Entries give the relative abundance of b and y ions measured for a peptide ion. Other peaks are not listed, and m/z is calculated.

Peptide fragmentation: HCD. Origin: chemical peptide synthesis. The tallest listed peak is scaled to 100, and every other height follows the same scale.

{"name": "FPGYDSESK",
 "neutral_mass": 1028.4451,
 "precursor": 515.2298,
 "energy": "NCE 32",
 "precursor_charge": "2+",
 "mz": [147.113, 234.145, 245.128, 302.150, 363.187, 393.169, 441.696, 450.219, 465.213, 565.246, 580.240, 667.272, 728.310, 785.331, 796.315, 882.384],
 "int": [10, 29, 8, 2, 3, 1, 100, 10, 1, 9, 1, 1, 10, 52, 1, 19],
 "ion": ["y1", "y2", "b2", "b3", "y3", "y7^2+", "y8^2+", "y4", "b4", "y5", "b5", "b6", "y6", "y7", "b7", "y8"]}

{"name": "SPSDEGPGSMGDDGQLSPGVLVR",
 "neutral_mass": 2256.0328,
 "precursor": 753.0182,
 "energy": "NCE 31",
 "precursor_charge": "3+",
 "mz": [175.119, 185.092, 272.124, 274.187, 320.711, 364.227, 387.151, 387.271, 486.340, 516.194, 543.361, 573.215, 628.336, 640.414, 670.268, 722.367, 727.289, 727.446, 814.321, 840.530, 842.920, 871.431, 945.362, 968.589, 993.465, 1025.610, 1117.410, 1140.637, 1232.437, 1255.664, 1289.459, 1417.517],
 "int": [44, 16, 3, 12, 46, 8, 17, 22, 3, 15, 18, 7, 3, 100, 3, 1, 6, 97, 15, 54, 1, 3, 10, 3, 8, 5, 8, 1, 2, 3, 3, 4],
 "ion": ["y1", "b2", "b3", "y2", "y6^2+", "y7^2+", "b4", "y3", "y4", "b5", "y5", "b6", "y12^2+", "y6", "b7", "y14^2+", "b8", "y7", "b9", "y8", "y17^2+", "y18^2+", "b10", "y9", "y20^2+", "y10", "b12", "y11", "b13", "y12", "b14", "b15"]}

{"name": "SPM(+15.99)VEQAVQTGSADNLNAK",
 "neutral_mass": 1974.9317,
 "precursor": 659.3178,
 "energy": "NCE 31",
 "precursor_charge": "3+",
 "mz": [147.113, 185.092, 218.150, 280.164, 332.127, 332.193, 373.196, 416.712, 431.196, 445.277, 559.320, 559.775, 674.347, 688.297, 745.384, 759.334, 832.416, 858.403, 889.437, 986.461, 990.485, 1118.544],
 "int": [82, 28, 15, 4, 16, 17, 3, 2, 18, 15, 34, 2, 24, 23, 46, 100, 35, 14, 41, 10, 53, 13],
 "ion": ["y1", "b2", "y2", "y5^2+", "b3", "y3", "y7^2+", "y8^2+", "b4", "y4", "y5", "y11^2+", "y6", "b6", "y7", "b7", "y8", "b8", "y9", "b9", "y10", "y11"]}

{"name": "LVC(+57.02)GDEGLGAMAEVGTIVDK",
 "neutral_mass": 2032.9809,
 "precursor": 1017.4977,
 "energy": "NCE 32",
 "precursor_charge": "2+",
 "mz": [147.113, 213.160, 262.140, 361.208, 373.190, 474.292, 545.239, 567.297, 575.340, 632.361, 674.281, 731.303, 731.430, 831.406, 844.387, 860.472, 901.408, 911.422, 931.509, 1062.550, 1133.587, 1190.609, 1303.693, 1360.714, 1489.757, 1604.784, 1661.805],
 "int": [100, 6, 26, 16, 29, 88, 62, 11, 35, 93, 10, 38, 71, 13, 39, 48, 13, 19, 38, 64, 35, 84, 20, 98, 36, 5, 9],
 "ion": ["y1", "b2", "y2", "y3", "b3", "y4", "b5", "y11^2+", "y5", "y6", "b6", "b7", "y7", "y17^2+", "b8", "y8", "b9", "y18^2+", "y9", "y10", "y11", "y12", "y13", "y14", "y15", "y16", "y17"]}

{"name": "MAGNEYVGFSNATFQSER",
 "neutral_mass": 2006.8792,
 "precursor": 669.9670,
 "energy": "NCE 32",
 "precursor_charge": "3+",
 "mz": [175.119, 203.085, 260.106, 260.130, 304.162, 333.664, 391.194, 503.192, 519.252, 666.255, 666.321, 671.823, 765.324, 767.368, 822.345, 838.405, 938.927, 952.448, 969.413, 1039.480, 1170.488, 1186.549, 1241.526, 1243.570, 1342.639],
 "int": [45, 33, 4, 2, 6, 24, 63, 23, 43, 21, 91, 2, 8, 100, 18, 49, 1, 37, 1, 52, 5, 1, 2, 9, 2],
 "ion": ["y1", "b2", "b3", "y4^2+", "y2", "y5^2+", "y3", "b5", "y4", "b6", "y5", "y12^2+", "b7", "y6", "b8", "y7", "y17^2+", "y8", "b9", "y9", "b11", "y10", "b12", "y11", "y12"]}

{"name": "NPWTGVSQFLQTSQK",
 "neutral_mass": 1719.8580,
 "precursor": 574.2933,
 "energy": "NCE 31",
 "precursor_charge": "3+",
 "mz": [147.113, 212.103, 232.129, 275.171, 296.158, 352.701, 362.203, 398.182, 426.235, 463.251, 499.230, 556.251, 583.314, 591.310, 655.320, 662.349, 704.394, 742.352, 803.915, 851.462, 870.410, 979.521, 1017.479],
 "int": [92, 6, 3, 9, 1, 8, 35, 43, 8, 54, 11, 69, 18, 90, 50, 5, 100, 10, 3, 63, 29, 13, 17],
 "ion": ["y1", "b2", "y4^2+", "y2", "y5^2+", "y6^2+", "y3", "b3", "y7^2+", "y4", "b4", "b5", "y10^2+", "y5", "b6", "y12^2+", "y6", "b7", "y14^2+", "y7", "b8", "y8", "b9"]}

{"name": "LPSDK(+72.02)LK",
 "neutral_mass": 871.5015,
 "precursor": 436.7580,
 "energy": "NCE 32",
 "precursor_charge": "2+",
 "mz": [147.113, 211.144, 260.197, 298.176, 331.690, 380.216, 413.203, 460.313, 575.340, 613.319, 662.372, 759.425],
 "int": [41, 11, 64, 4, 1, 100, 3, 2, 16, 12, 48, 49],
 "ion": ["y1", "b2", "y2", "b3", "y5^2+", "y6^2+", "b4", "y3", "y4", "b5", "y5", "y6"]}

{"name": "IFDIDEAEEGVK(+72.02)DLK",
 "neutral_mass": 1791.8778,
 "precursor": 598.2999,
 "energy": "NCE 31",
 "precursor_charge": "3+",
 "mz": [147.113, 260.197, 261.160, 288.174, 337.708, 366.219, 375.224, 376.187, 430.740, 489.271, 495.261, 575.340, 604.298, 674.408, 731.430, 733.340, 767.351, 804.377, 860.472, 933.420, 989.515, 1060.552, 1062.463, 1119.484, 1189.595, 1304.622],
 "int": [42, 50, 36, 4, 3, 8, 51, 43, 1, 7, 3, 96, 19, 17, 100, 12, 2, 11, 48, 10, 24, 9, 1, 2, 1, 4],
 "ion": ["y1", "y2", "b2", "y4^2+", "y5^2+", "y6^2+", "y3", "b3", "y7^2+", "b4", "y8^2+", "y4", "b5", "y5", "y6", "b6", "b13^2+", "b7", "y7", "b8", "y8", "y9", "b9", "b10", "y10", "y11"]}

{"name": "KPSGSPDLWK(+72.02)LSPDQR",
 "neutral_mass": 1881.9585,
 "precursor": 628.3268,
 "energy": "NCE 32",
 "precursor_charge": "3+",
 "mz": [157.097, 175.119, 226.155, 258.132, 301.648, 303.178, 313.187, 370.208, 391.706, 418.204, 457.241, 458.248, 602.289, 715.373, 782.404, 829.413, 915.489, 968.484, 1101.569, 1168.600],
 "int": [35, 100, 5, 23, 2, 78, 8, 8, 2, 10, 10, 14, 40, 62, 19, 5, 14, 11, 5, 5],
 "ion": ["b3^2+", "y1", "b2", "y4^2+", "y5^2+", "y2", "b3", "b4", "b8^2+", "y3", "b5", "y7^2+", "y5", "y6", "b8", "y14^2+", "y7", "b9", "y8", "b10"]}

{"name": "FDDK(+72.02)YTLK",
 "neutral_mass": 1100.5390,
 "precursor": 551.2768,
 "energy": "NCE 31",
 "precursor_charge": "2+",
 "mz": [147.113, 260.197, 263.103, 361.245, 362.716, 378.130, 420.229, 477.743, 478.224, 524.308, 578.246, 724.424, 741.309, 839.451, 842.357, 954.478],
 "int": [71, 17, 34, 36, 1, 9, 1, 1, 3, 33, 5, 30, 3, 74, 2, 100],
 "ion": ["y1", "y2", "b2", "y3", "y5^2+", "b3", "y6^2+", "y7^2+", "b7^2+", "y4", "b4", "y5", "b5", "y6", "b6", "y7"]}

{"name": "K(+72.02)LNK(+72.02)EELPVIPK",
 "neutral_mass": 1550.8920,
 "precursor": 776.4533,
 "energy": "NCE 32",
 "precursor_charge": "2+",
 "mz": [147.113, 244.166, 314.207, 357.250, 428.250, 443.729, 456.318, 500.271, 553.371, 562.832, 598.332, 619.853, 628.366, 666.455, 676.395, 757.409, 795.497, 886.452, 924.540, 999.536, 1096.589, 1124.656, 1195.657, 1238.699, 1351.783],
 "int": [25, 100, 21, 12, 21, 2, 1, 3, 27, 2, 3, 2, 7, 6, 1, 4, 8, 10, 11, 8, 1, 9, 3, 18, 1],
 "ion": ["y1", "y2", "b2", "y3", "b3", "b6^2+", "y4", "b7^2+", "y5", "y9^2+", "b9^2+", "y10^2+", "b4", "y6", "y11^2+", "b5", "y7", "b6", "y8", "b7", "b8", "y9", "b9", "y10", "y11"]}